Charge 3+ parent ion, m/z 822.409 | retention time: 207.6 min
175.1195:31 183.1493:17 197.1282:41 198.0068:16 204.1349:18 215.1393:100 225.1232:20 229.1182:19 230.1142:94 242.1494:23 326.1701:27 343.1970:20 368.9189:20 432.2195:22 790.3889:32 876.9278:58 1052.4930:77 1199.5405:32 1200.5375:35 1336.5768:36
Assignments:
| m/z | ion |
|---|---|
| 175.1195 | y1 |
| 432.2195 | y4 |
| 790.3889 | y7 |
| 1052.4930 | y9 |
| 1199.5405 | y10 |
| 876.9278 | y15++ |
| 225.1232 | b2-H2O |
| 326.1701 | b3-H2O |
| 215.1393 | a2 |
| 230.1142 | internal TQ |
| 242.1494 | internal QL |
| 343.1970 | internal ITQ |
| 1200.5375 | y10 isotope |
Assignment: EITQLQTTLTHFFDQVMGAER (confidence 90%)
Mods: none
Chemical formula: C108H169N29O35S
Monoisotopic mass: 2464.2057 Da
Cleavages seen: 6 of 20
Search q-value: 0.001
Source protein: DUF1302 domain-containing protein (PA3923, Q9HX90)
Location: 456-476
Order taken from the database: E1-Q6, T7-H11, F13-D14, Q15-M17, G18-E20

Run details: The sample is from Pseudomonas aeruginosa PAO1. Sample conditions: material: cells; medium: M9 minimal medium; time: 16 h (mid-log phase). Protease for the digest: trypsin. The spectra were recorded on Q Exactive.